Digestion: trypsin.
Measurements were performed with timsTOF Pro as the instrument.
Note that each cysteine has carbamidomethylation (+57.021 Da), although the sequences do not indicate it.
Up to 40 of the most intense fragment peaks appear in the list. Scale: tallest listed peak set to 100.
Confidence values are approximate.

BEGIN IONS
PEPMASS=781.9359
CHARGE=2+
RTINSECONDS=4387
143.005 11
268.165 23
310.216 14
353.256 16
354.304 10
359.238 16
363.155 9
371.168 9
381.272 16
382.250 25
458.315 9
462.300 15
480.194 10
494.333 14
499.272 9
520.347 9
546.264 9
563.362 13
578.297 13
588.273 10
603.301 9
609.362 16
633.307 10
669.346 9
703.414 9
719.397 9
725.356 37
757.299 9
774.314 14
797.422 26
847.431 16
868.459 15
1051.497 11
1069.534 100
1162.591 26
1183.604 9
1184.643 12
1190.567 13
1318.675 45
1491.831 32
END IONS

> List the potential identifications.
APVIISNAGMFTTIK - 0.99

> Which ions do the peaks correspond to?
ion	m/z
b3+	268.165
b5+	494.333
y5+	609.362
y7+	797.422
y8+	868.459
y10+	1069.534
y14+	1491.831
Looks chimeric with: DMKDEVEEMVLAR, charge 2, m/z 782.87; its peaks: y3+ 359.238, y7+ 847.431, y10+ 1190.567, y11+ 1318.675